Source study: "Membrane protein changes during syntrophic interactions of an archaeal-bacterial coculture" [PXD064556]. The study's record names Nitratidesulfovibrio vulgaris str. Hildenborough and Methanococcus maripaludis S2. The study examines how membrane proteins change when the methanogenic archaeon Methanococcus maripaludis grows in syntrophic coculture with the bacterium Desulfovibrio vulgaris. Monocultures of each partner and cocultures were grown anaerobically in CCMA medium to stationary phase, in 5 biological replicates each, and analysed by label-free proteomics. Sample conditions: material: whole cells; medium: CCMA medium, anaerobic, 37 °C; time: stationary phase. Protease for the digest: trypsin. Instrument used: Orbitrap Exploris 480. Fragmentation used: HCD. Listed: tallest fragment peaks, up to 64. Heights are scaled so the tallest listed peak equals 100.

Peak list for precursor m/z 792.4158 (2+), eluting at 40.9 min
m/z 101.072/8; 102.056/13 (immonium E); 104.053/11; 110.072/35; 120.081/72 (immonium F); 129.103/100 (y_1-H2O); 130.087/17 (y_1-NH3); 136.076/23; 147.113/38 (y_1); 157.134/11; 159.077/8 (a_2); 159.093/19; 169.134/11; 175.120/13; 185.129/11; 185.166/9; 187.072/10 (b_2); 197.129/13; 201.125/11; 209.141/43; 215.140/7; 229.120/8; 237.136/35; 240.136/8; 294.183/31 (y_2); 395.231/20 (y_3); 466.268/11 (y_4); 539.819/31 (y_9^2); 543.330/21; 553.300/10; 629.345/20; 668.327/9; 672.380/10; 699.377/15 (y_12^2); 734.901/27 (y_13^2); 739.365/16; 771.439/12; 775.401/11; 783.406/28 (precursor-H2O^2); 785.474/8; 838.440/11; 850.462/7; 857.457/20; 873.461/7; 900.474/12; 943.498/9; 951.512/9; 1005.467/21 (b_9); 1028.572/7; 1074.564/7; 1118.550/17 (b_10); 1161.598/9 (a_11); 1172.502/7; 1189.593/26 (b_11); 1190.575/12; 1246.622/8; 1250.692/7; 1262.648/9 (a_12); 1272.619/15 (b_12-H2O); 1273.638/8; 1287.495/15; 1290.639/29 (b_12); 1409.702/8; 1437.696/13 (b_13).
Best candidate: DAFGDLRTELATFK
Confidence in the match: firm
Error: +11.3 ppm
Backbone bonds with an ion: 8 of 13
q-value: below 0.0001
Protein: Flagellar hook-associated protein 2 (DVU_0863, Q72DR6)
Protein positions: 50-63
Observed mass: 1582.817 Da
Residues whose order the peaks leave open: F3-D5, L6-E9